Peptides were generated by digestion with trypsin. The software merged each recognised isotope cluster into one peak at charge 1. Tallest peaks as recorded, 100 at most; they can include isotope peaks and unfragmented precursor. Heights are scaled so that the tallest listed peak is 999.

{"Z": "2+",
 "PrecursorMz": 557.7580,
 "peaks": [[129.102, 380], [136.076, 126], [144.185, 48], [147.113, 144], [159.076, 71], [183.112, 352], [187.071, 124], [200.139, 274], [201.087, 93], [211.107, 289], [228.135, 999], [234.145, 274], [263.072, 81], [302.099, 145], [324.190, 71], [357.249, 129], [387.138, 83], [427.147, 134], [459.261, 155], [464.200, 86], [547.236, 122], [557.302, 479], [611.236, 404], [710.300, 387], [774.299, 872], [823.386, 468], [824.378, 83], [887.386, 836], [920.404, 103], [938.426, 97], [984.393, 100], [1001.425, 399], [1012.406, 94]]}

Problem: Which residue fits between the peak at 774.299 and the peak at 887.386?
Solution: They sit 113.087 apart, and that matches leucine or isoleucine (L/I) (residue mass 113.084).

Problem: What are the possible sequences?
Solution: LNLYM[+15.9949]DDSK (confidence 99%)

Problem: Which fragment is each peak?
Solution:
228.135  b2
774.299  y6
887.386  y7
823.386  y7-CH4SO
611.236  y5
1001.425  y8
710.300  y6-CH4SO
129.102  y1-H2O
211.107  b2-NH3
200.139  a2
234.145  y2
147.113  y1
136.076  imm(Y)
547.236  y5-CH4SO
984.393  y8-NH3
464.200  y4
263.072  internal M[+15.9949]D
324.190  b3-NH3

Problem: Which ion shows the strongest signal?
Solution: The m/z 228.135 peak is b2, meaning the first 2 residues (LN), charge 1+.

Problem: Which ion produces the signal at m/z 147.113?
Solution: m/z 147.113: y1, the last residue (K), charge 1+.

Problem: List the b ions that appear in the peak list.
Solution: b2.

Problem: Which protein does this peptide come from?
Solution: Ubiquitin carboxyl-terminal hydrolase (LOC113503645, A0A7E5WL51, Trichoplusia ni), residues 706 to 714.